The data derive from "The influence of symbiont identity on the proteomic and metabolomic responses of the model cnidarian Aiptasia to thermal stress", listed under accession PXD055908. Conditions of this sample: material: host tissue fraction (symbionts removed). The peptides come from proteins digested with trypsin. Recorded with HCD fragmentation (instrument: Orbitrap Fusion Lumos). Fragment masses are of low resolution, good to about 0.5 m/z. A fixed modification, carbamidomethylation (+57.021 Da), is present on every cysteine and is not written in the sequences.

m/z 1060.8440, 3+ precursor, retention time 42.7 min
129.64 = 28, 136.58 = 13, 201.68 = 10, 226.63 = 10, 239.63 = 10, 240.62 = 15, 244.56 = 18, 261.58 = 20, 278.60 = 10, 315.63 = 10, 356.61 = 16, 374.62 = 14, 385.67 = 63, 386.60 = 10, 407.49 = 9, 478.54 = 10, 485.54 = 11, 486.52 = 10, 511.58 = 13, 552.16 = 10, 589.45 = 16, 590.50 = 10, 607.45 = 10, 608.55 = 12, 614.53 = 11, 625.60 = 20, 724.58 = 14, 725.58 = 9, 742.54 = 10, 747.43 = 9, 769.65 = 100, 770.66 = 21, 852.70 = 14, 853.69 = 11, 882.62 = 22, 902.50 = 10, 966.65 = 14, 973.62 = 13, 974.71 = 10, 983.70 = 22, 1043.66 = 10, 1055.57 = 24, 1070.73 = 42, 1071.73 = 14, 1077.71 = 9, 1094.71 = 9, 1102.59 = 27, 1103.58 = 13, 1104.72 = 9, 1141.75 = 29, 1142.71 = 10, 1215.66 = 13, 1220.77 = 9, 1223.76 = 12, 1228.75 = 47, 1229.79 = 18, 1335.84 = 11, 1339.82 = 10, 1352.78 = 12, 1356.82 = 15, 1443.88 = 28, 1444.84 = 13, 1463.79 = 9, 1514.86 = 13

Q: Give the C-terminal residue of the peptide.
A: K = lysine.

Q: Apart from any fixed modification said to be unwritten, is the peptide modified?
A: Nope.

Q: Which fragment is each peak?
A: y2 +NK at 261.58, y3 +L at 374.62, y4 +H at 511.58, y5 +N at 625.60, y6 +V at 724.58, y7 +K at 852.70, y8 +N at 966.65, y9 +Q at 1094.71, y10 +E at 1223.76, y11 +E at 1352.78, y16++ at 983.70, b4 at 485.54, b5 +E at 614.53, b6 +Q at 742.54, b7 +C at 902.50, b8 +A at 973.62, b9 +E at 1102.59, b9++ at 552.16, b10 +L at 1215.66, b20++ at 1228.75, y9-NH3 at 1077.71, b3 or y3-H2O at 356.61, y5-H2O or y15-H2O+++ at 607.45, b10++ or y5-NH3 at 608.55, b22++ or y11-NH3 at 1335.84, b8 isotope at 974.71, b9 isotope at 1103.58

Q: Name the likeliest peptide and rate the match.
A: KQVEEQCAELEDQLQEEQNKVNHLNK (prob. 0.99)

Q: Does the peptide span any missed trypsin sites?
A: 2 missed, following K1 and K20.

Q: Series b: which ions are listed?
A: b4, b5, b6, b7, b8, b9, b10 and b20.